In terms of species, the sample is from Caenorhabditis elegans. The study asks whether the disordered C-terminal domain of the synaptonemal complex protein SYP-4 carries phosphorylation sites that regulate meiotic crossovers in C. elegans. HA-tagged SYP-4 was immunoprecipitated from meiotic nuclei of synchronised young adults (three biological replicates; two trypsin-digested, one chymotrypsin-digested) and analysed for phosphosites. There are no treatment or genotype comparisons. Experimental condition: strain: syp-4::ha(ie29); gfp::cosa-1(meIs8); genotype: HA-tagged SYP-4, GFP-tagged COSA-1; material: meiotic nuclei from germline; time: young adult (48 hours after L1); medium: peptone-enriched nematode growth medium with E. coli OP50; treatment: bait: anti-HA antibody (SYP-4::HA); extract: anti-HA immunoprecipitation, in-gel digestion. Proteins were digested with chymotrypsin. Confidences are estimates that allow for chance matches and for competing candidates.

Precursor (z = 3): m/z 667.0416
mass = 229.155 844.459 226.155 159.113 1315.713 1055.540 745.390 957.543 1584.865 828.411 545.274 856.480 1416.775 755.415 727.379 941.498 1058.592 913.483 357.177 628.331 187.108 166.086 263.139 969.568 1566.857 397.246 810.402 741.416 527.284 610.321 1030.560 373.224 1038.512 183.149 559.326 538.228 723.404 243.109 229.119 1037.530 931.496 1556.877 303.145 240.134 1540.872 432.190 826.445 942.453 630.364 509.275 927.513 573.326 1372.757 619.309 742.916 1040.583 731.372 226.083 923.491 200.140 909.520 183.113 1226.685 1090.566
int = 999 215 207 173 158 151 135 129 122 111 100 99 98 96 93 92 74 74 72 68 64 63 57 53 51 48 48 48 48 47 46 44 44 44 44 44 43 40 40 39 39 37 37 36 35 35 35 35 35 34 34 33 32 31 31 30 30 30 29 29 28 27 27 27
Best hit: SVPKFGDISVITKETPAPL
Confidence: 0.99
Explained intensity: 50% | Bonds covered: 9 of 18 | Taxon: Caenorhabditis elegans | Neutral mass: 1998.103 Da
Fragment assignments: 159.113 (a2) | 187.108 (b2) | 226.155 (internal PK) | 229.119 (internal DI) | 229.155 (y2) | 373.224 (internal PKF) | 397.246 (y4) | 545.274 (internal PKFGD) | 559.326 (b5) | 731.372 (b7) | 742.916 (b14-NH3++) | 826.445 (b8-H2O) | 844.459 (b8) | 856.480 (y8) | 913.483 (b9-H2O) | 931.496 (b9) | 969.568 (y9) | 1030.560 (b10) | 1226.685 (b12-H2O) | 1584.865 (b15-H2O)